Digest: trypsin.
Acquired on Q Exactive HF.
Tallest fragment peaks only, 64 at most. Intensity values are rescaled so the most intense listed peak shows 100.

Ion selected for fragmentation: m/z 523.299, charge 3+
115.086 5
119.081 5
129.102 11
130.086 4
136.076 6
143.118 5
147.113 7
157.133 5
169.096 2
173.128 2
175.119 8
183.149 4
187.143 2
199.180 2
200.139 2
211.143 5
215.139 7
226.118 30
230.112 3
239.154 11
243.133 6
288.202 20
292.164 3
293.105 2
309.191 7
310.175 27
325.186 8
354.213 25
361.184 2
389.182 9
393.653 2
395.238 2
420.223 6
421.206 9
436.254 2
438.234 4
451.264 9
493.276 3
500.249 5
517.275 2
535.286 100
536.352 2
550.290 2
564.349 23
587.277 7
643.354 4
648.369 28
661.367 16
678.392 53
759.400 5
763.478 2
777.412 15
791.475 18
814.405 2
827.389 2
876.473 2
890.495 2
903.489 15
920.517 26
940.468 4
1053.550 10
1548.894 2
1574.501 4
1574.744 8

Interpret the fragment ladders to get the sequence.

The neutral mass calculated from the precursor m/z 523.299 and charge 3+ is 1566.875 Da.

Starting from water plus a proton (19.018), the y series reads from the C-terminus:
y1 147.113: +128.095 = K
y2 310.175: +163.062 = Y
y3 438.234: +128.059 = Q
y4 535.286: +97.052 = P
y5 648.369: +113.083 = L/I
y6 777.412: +129.043 = E
y7 890.495: +113.083 = L/I
Delta (MH+ - last y): 677.39 = a gap that this step does not resolve

Stepping through the b ions from the N-terminus, beginning from a proton (1.007):
b(n) 354.213: +353.206 = a gap that this step does not resolve
b(n) 451.264: +97.051 = P
b(n) 564.349: +113.085 = L/I
b(n) 678.392: +114.043 = N
b(n) 791.475: +113.083 = L/I
b(n) 920.517: +129.042 = E

What the steps support is (353.206 Da)PLNLELPQYK; they leave the rest open. L stands for leucine or isoleucine, which have the same mass.

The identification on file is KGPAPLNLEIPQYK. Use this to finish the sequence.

Gap 353.206 -> KGPA (353.206)
Whole peptide: calculated 1566.877 Da, measured 1566.875.

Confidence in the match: 99%
Labelled peaks:
y1-H2O: 129.102
y1-NH3: 130.086
immonium Y: 136.076
y1: 147.113
b2-NH3: 169.096
int(PL-CO): 183.149
int(PL): 211.143
int(LE-CO): 215.139
int(PQ): 226.118
int(LE): 243.133
y2-H2O: 292.164
y2: 310.175
int(PLN): 325.186
b4: 354.213
int(PQY): 389.182
y3-H2O: 420.223
y3-NH3: 421.206
y3: 438.234
b5: 451.264
int(PAPLN): 493.276
y4-H2O: 517.275
y4: 535.286
a6: 536.352
b6: 564.349
y11++: 643.354
y5: 648.369
b7-NH3: 661.367
b7: 678.392
y6-H2O: 759.400
a8: 763.478
y6: 777.412
b8: 791.475
y7: 890.495
b9-NH3: 903.489
b9: 920.517